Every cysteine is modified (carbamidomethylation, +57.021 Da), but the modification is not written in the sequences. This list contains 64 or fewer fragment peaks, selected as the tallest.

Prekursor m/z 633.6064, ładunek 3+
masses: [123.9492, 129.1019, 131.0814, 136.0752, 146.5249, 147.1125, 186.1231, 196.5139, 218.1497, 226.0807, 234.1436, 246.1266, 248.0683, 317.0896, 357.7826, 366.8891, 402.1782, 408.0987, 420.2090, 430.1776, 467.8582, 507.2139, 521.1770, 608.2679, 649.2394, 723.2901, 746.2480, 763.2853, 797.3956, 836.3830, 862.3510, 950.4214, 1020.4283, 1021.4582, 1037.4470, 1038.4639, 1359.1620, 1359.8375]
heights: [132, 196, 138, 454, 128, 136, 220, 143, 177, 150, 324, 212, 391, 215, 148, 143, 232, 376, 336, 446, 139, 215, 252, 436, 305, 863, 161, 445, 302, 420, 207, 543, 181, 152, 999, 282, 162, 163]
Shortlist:
1. SCCIQNVSNLDTCEAK (prob. 99%)
Calculated monoisotopic mass: 1897.7968 Da
Precursor mass error: +0.3 ppm
Cleavages seen: 13 of 15
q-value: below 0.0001
From protein: Mitotic chromosome and X-chromosome-associated protein mix-1 (mix-1, Q09591)
Location: 997-1012
Neutral mass: 1897.797 Da
Residues the ladder does not order: S1-C2, C13-E14
What each peak is:
* 129.10 = y1-H2O+
* 147.11 = y1+
* 218.15 = y2+
* 248.07 = b2+
* 402.18 = int. CIQ
* 408.10 = b3+
* 507.21 = y4+
* 521.18 = b4+
* 608.27 = y5+
* 649.24 = b5+
* 723.29 = y6+
* 746.25 = b6-NH3+
* 763.29 = b6+
* 836.38 = y7+
* 862.35 = b7+
* 950.42 = y8+
* 1020.43 = y9-NH3+
* 1037.45 = y9+

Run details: Organism(s): Caenorhabditis elegans. The sample: material: embryos; treatment: heat stress (26 °C); extract: GFP-Trap immunoprecipitation. The peptides result from digestion with trypsin. Note that the data were acquired on Orbitrap Exploris 480 with HCD fragmentation.